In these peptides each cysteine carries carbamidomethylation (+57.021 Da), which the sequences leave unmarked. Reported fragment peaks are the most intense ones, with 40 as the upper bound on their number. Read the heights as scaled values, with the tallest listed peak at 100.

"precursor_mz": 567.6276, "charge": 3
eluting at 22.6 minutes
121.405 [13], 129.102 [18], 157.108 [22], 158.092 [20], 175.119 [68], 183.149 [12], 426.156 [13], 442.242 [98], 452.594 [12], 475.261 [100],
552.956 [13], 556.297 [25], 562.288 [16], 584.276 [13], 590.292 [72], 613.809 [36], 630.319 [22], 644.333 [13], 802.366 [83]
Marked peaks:
175.12,y1
475.26,y4
590.29,y5
802.37,y7
630.32,y11²⁺
442.24,b4
644.33,b6
556.30,b10²⁺
613.81,b11²⁺
157.11,y1-H2O
158.09,y1-NH3
Sequences that fit:
#1 RIGDTTVRPDDAQTR 0.90
Chemical formula: C68H117N25O26
Calculated monoisotopic mass: 1699.8602 Da
Precursor error: +0.5 ppm
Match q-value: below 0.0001
Protein match: 50S ribosomal protein L30 (rpmD, A0ACD4B4B2)
Precursor neutral mass: 1699.861 Da
Order taken from the database: R1-D4, V7-R8, P9-D10, A12-T14

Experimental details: Sample from Microbacterium sp. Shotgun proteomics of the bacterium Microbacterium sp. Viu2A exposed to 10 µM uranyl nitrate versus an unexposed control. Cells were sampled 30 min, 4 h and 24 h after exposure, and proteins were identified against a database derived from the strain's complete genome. Conditions of this sample: strain: Viu2A. Enzyme: trypsin. What were the spectra measured on? Q Exactive HF.